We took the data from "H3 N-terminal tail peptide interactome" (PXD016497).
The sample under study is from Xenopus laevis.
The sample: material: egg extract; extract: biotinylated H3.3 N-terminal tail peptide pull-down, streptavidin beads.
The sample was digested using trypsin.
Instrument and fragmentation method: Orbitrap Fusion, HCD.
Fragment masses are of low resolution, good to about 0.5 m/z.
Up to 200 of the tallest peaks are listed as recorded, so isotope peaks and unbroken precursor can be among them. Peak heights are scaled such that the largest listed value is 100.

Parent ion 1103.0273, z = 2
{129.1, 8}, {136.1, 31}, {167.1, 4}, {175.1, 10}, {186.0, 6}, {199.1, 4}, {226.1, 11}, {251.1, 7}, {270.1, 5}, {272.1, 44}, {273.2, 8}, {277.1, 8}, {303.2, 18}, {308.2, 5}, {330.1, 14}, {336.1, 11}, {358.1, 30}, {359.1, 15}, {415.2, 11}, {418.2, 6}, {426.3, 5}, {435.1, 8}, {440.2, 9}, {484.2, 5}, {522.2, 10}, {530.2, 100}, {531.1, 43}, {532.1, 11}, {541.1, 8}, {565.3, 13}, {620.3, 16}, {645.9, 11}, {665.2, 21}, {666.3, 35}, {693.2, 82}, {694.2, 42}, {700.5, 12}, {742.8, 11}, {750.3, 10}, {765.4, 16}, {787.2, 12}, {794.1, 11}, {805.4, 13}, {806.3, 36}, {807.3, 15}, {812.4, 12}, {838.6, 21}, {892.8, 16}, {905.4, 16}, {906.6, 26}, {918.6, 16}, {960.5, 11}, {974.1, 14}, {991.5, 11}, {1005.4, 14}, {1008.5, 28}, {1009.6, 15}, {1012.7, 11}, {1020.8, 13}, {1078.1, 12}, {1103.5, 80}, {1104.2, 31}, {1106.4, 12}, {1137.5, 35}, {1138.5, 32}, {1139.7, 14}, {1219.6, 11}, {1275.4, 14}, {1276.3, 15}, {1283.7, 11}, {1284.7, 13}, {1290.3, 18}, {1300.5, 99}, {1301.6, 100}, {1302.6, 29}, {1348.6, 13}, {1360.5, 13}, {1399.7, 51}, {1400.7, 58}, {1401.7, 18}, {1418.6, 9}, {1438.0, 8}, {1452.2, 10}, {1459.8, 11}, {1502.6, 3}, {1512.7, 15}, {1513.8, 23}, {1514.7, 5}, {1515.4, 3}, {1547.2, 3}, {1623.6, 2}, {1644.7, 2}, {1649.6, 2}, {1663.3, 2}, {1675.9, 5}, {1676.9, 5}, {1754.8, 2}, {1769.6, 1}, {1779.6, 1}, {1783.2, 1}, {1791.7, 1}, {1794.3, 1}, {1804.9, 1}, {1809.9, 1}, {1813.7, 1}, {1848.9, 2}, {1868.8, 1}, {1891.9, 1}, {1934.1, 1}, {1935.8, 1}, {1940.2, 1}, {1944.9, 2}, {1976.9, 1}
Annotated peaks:
530.2	b5+
1301.6	y10+ isotope
1300.5	y10+
693.2	b6+
1399.7	y11+
531.1	b5+ isotope
694.2	b6+ isotope
806.3	b7+
1137.5	y9+
666.3	y5+
1138.5	y9+ isotope
136.1	immonium Y
358.1	b3+
1008.5	y8+
665.2	a6+
838.6	y13++
303.2	y2+
765.4	y6+
905.4	b8+
807.3	b7+ isotope
1009.6	y8+ isotope
1512.7	y12+
974.1	y16++
330.1	a3+
565.3	y4+
700.5	y11++
415.2	b4+
991.5	y8-NH3+
129.1	y1-H2O+
418.2	y3+
1675.9	y13+
1676.9	y13+ isotope
1623.6	b14-NH3+
Proposed sequence: (-17.03)-QFVGDYLVYENEVTFDRK
Confidence: secure, 99%
PTMs: cyclisation to pyroglutamate on the N-terminus | Elemental formula: C102H145N23O32 | Theoretical neutral mass: 2204.0426 Da | Cleavages seen: 14 of 17 | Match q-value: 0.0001 | Measured neutral mass: 2204.040 Da | Order not fixed by the main ion series: Q1-F2, N11-E12, R17-K18